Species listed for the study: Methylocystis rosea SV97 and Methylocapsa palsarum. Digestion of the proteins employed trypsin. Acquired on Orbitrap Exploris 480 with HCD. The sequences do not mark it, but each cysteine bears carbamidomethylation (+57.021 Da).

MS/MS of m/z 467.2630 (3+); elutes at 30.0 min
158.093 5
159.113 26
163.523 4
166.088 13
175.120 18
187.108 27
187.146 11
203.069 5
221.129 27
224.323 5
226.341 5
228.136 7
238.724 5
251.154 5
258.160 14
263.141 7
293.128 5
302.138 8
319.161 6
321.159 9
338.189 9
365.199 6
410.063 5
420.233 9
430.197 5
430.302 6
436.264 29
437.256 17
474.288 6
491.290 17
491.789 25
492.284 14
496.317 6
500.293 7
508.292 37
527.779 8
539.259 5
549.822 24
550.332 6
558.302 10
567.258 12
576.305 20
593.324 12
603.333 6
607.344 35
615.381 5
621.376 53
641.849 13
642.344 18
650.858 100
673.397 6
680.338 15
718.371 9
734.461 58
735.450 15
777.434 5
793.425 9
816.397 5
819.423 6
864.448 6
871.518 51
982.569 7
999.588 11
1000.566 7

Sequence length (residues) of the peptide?
Its length is 12 residues.

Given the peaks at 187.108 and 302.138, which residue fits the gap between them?
A difference of 115.030 is observed; it matches asparagine (N) with deamidation, residue mass 115.027.

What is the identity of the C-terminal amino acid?
Arginine (R).

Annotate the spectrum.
{"y1 +R": 175.120, "y2 +Y": 338.189, "y3 +V": 437.256, "y4 +A": 508.292, "y5 +I": 621.376, "y6 +L": 734.461, "y7 +H": 871.518, "y7^2+": 436.264, "y8 +Q": 999.588, "y8^2+": 500.293, "y9^2+ +V": 549.822, "y10^2+ +N[Deamidated]": 607.344, "y11^2+ +S": 650.858, "b2 +VS": 187.108, "b3 +N[Deamidated]": 302.138, "y1-NH3": 158.093, "y2-NH3": 321.159, "y3-NH3": 420.233, "y11-H2O^2+": 641.849, "y11-NH3^2+": 642.344, "a2": 159.113, "internal SN[Deamidated]": 203.069, "internal VQ": 228.136, "internal HL": 251.154, "internal VY": 263.141, "internal VQH": 365.199, "internal SN[Deamidated]VQ": 430.197}

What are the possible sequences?
VSN[Deamidated]VQHLIAVYR
ID confidence: very high

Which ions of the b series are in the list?
b2 and b3.

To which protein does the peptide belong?
4-hydroxy-3-methylbut-2-en-1-yl diphosphate synthase (flavodoxin) (ispG, A0A1I3WTH1, Methylocapsa palsarum), residues 228 to 239.